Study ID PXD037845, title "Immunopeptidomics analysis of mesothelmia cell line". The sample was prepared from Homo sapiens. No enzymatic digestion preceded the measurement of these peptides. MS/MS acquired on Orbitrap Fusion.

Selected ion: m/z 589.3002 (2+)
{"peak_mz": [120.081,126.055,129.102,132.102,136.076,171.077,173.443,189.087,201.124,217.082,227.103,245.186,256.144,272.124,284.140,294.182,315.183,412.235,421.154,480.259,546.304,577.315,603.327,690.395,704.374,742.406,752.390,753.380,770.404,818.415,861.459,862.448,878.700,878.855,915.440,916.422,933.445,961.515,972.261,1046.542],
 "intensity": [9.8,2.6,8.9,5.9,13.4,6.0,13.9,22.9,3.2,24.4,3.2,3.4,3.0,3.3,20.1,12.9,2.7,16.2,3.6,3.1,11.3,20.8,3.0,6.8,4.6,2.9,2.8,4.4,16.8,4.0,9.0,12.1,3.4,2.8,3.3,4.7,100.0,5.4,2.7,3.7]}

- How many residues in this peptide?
  Its length is 10 residues.

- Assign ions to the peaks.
  294.18 y2 +KF, 480.26 y3 +W, 577.32 y4 +P, 690.40 y5 +L, 862.45 y7 +GD, 961.52 y8 +V, 217.08 b2 +SE, 189.09 a2, 272.12 int VGD, 412.24 int PWK, 120.08 imm(F)

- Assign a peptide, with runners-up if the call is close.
  SEVGDLPWKF 99%

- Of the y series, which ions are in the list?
  y2, y3, y4, y5, y7 and y8.